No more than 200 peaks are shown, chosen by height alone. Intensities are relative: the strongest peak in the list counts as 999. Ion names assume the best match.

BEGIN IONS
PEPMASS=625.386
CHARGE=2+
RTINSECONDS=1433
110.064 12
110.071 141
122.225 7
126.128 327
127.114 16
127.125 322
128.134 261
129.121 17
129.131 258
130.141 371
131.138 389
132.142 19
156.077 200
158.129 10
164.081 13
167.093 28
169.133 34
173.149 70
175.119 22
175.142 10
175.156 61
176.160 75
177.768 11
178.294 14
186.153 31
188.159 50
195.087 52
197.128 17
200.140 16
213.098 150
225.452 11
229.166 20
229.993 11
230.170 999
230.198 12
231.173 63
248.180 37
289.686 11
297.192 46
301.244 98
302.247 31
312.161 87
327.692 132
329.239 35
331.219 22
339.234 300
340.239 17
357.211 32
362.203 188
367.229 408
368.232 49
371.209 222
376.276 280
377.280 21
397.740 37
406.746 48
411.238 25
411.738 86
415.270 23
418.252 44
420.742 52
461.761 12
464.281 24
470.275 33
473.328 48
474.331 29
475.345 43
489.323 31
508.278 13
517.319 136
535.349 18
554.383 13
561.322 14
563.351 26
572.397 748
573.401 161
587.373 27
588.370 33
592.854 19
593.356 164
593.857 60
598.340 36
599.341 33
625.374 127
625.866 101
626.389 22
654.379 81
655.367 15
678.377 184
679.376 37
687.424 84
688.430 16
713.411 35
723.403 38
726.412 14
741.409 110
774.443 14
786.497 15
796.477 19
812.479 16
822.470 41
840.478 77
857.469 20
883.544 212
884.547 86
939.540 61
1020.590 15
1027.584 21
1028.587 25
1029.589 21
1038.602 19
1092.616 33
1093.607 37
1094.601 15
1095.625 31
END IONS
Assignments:
y1 +K[TMT6plex]: 376.276
y2 +V: 475.345
y3 +P: 572.397
y4 +D: 687.424
y5 +V: 786.497
y6 +P: 883.544
b1 +[TMT6plex]-H: 367.229
b2 +P: 464.281
b3 +V: 563.351
b4 +D: 678.377
y3-H2O: 554.383
a1: 339.234
internal-PVDPV: 508.278
immonium H: 110.071
cleaved tag: 230.170
tag reporter: 126.128
tag reporter: 127.125
tag reporter: 128.134
tag reporter: 129.131
tag reporter: 130.141
tag reporter: 131.138
tag reporter 13C: 132.142
cleaved tag 13C: 231.173
a1 13C: 340.239
b1 13C: 368.232
y1 13C: 377.280
y3 13C: 573.401
b4 13C: 679.376
y4 13C: 688.430
y6 13C: 884.547
Best match: [TMT6plex]-HPVDPVK[TMT6plex]
Confidence in the match: confident, 99%
Close rivals: none in contention
PTMs: a TMT 6/10/11-plex tag on the N-terminus and a TMT 6/10/11-plex tag on K7 | Chemical formula: C52[13C]8H98N12[15N]2O14 | Theoretical neutral mass: 1248.7596 Da

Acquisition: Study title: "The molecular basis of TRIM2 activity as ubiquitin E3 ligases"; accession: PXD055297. Species in the dataset: Homo sapiens and Mus musculus. Recorded for this sample: method: TMT isobaric labelling, high pH reversed-phase fractionation, nanoLC-MS/MS DDA; fraction: fraction 10. Enzymatic digestion was performed using trypsin. Dissociation method: HCD.